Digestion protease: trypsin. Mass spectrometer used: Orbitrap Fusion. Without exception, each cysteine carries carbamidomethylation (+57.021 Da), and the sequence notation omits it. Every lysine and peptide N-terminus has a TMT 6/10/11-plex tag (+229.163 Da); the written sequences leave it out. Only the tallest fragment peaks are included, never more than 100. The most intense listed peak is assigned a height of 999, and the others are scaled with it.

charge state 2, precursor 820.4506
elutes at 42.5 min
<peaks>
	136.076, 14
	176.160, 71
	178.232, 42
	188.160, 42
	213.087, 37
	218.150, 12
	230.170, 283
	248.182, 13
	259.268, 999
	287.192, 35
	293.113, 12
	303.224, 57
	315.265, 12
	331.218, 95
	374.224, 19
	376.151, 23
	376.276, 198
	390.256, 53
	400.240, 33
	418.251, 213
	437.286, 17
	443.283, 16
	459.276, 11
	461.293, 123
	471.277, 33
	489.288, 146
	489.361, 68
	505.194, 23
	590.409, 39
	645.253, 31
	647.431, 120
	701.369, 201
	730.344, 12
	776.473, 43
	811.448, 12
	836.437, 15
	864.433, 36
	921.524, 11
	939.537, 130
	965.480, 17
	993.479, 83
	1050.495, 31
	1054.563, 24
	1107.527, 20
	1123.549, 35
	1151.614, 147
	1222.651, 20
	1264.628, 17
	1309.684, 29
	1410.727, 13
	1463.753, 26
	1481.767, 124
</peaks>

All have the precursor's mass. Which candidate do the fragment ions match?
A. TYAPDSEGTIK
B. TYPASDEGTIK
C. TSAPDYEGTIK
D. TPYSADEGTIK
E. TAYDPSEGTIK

The peptide is TSAPDYEGTIK (C). b and y ions with a match: 11 for A, 11 for B, 18 for C, 11 for D and 11 for E.

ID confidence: secure, 99%
Peak identities:
ion	m/z
imm Y	136.076
int(PD)	213.087
whole tag	230.170
int(YE)	293.113
a1	303.224
b1	331.218
int(PDY)	376.151
y1	376.276
a2	390.256
b2-H2O	400.240
b2	418.251
a3	461.293
b3-H2O	471.277
b3	489.288
y2	489.361
int(PDYE)	505.194
y3	590.409
y4	647.431
b5	701.369
y5	776.473
parent-H2O++	811.448
a6	836.437
b6	864.433
y6-H2O	921.524
y6	939.537
a7	965.480
b7	993.479
b8	1050.495
y7	1054.563
y8	1151.614
y9	1222.651
b10	1264.628
y10	1309.684